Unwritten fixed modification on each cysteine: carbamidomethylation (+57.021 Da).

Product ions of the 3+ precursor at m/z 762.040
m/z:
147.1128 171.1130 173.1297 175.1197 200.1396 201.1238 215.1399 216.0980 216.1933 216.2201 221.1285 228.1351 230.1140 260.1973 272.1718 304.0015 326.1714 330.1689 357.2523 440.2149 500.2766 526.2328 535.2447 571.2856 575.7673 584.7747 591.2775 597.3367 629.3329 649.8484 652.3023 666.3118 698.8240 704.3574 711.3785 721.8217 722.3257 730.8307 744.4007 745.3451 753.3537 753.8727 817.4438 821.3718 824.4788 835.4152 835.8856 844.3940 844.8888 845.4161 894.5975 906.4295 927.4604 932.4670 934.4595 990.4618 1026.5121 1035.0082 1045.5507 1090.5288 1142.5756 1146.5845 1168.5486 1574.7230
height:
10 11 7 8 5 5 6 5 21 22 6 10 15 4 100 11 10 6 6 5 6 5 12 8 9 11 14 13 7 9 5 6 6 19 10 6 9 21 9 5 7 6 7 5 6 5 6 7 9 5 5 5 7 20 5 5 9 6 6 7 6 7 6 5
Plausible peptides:
#1 EGALHREEM(+15.99)VYELNPLDPR [0.99]
Modified residues: oxidation on M9
Molecular formula: C98H154N28O33S
Calculated mass: 2283.0954 Da
Precursor neutral mass: 2283.098 Da
Residues the ladder does not order: E1-M9, L16-D17
Peak labels:
y1 175.1197
y2 272.1718
y4 500.2766
y5 597.3367
y6 711.3785
y7 824.4788
b9++ 535.2447
b10 1168.5486
b10++ 584.7747
b11++ 666.3118
b12++ 730.8307
b14++ 844.3940
b9-H2O++ 526.2328
b10-H2O++ 575.7673
b12-H2O++ 721.8217
b12-NH3++ 722.3257
b14-NH3++ 835.8856
a3 230.1140
LN-CO internal 200.1396
LN internal 228.1351
PLD internal 326.1714
NPLD internal 440.2149
b14++ 13C 844.8888

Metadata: The origin of the sample is Bos taurus. Conditions of this sample: material: testes parenchyma. The digestion used trypsin. For these measurements the instrument was Q Exactive and fragmentation was done by HCD.